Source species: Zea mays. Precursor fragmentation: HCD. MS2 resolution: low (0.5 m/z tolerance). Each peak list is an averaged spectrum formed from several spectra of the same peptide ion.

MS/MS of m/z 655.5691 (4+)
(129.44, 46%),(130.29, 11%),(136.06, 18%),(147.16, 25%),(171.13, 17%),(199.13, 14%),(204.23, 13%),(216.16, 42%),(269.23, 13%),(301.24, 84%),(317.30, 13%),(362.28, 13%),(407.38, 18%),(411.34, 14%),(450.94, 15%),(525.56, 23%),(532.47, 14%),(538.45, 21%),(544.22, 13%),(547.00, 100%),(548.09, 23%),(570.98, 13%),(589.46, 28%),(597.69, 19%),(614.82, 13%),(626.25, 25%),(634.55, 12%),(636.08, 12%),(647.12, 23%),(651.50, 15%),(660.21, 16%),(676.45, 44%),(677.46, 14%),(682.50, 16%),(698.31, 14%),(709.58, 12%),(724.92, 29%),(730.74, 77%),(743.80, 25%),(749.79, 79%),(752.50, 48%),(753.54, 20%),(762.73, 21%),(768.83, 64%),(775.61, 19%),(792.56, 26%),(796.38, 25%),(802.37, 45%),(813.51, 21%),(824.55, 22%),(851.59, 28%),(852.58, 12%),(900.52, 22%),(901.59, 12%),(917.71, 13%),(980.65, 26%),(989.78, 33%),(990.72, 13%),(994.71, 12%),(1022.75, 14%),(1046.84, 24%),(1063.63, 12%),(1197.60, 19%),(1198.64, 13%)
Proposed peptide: TNTGGPNGSIRFPQEYSHSSNAGIK
ID confidence: 0.99
Not ruled out: -
PTMs: none
Calculated monoisotopic mass: 2618.2473 Da
Matched intensity: 45%
Residues whose order the peaks leave open: T1-N2, T3-G4, G8-S9, I10-F12, P13-E15, S20-A22, G23-I24
Fragment annotation: y1 (147.16) | y3 (317.30) | y6 (589.46) | y7 (676.45) | y8 (813.51) | y8++ (407.38) | y9 (900.52) | y9++ (450.94) | y10 (1063.63) | y10++ (532.47) | y13++ (709.58) | y16++ (917.71) | y18++ (989.78) | y19++ (1046.84) | y20+++ (730.74) | y21+++ (749.79) | y23+++ (802.37) | b2 (216.16) | y18-H2O++ (980.65) | b2-NH3 (199.13) | b16-H2O++ (851.59) | y22+++ or b22+++ (768.83) | immonium Y (136.06) | y7 M+1 (677.46) | y9 M+1 (901.59)